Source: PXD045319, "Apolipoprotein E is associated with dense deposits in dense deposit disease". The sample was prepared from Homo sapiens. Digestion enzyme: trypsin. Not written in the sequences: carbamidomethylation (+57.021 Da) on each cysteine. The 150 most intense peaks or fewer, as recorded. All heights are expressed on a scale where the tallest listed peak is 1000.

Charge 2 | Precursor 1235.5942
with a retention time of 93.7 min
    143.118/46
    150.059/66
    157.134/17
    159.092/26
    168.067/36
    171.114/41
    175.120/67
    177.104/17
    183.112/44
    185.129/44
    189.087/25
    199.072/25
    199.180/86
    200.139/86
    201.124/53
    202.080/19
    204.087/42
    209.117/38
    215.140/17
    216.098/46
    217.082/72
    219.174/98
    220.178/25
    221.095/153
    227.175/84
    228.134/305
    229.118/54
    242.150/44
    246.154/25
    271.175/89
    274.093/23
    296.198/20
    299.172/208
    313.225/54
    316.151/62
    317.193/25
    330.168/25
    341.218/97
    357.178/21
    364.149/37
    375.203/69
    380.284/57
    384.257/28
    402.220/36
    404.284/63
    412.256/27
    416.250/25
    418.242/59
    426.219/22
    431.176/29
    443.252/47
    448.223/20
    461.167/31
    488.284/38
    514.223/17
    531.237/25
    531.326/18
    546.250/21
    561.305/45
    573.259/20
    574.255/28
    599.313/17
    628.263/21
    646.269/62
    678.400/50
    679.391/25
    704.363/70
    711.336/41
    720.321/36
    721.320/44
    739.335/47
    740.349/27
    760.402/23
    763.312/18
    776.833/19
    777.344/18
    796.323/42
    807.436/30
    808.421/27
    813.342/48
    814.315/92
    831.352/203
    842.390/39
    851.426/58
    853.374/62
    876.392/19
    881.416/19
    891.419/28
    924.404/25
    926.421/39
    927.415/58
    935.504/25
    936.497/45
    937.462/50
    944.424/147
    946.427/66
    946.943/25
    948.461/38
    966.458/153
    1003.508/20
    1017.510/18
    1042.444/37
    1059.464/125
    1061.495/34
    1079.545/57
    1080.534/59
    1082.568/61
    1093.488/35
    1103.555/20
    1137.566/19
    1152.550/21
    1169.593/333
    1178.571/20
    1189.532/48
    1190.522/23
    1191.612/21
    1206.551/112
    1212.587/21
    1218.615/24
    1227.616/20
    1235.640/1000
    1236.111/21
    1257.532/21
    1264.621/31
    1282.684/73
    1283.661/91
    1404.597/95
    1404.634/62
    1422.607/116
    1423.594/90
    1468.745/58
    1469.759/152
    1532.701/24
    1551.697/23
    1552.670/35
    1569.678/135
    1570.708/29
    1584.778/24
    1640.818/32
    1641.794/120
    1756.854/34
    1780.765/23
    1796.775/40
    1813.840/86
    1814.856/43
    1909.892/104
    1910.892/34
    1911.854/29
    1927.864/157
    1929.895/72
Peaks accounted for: [(150.059, "y1 +M"), (221.095, "y2 +A"), (448.223, "y5 +GGL"), (561.305, "y6 +I"), (229.118, "b2 +LD"), (330.168, "b3 +T"), (531.237, "b5 +NS"), (646.269, "b6 +D"), (831.352, "b8 +GQ"), (944.424, "b9 +L"), (1059.464, "b10 +D"), (1422.607, "b13 +FSE"), (1569.678, "b14 +F"), (1796.775, "b16 +LN"), (1909.892, "b17 +L"), (514.223, "b5-NH3"), (628.263, "b6-H2O"), (813.342, "b8-H2O"), (814.315, "b8-NH3"), (926.421, "b9-H2O"), (927.415, "b9-NH3"), (1042.444, "b10-NH3"), (1404.597, "b13-H2O"), (1552.670, "b14-NH3"), (201.124, "a2"), (228.134, "internal IGG"), (242.150, "internal GLA"), (299.172, "internal GQL"), (341.218, "internal LNL"), (357.178, "internal QLD"), (364.149, "internal FSE"), (375.203, "internal FLN"), (488.284, "internal FLNL"), (1910.892, "b17 13C")]
Putative peptide: LDTNSDGQLDFSEFLNLIGGLAM
Confidence: 0.99
PTMs: none
Formula: C108H168N26O38S
Theoretical neutral mass: 2469.1734 Da
Precursor error: +0.2 ppm
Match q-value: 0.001
Peptide ends: one end was not made by the enzyme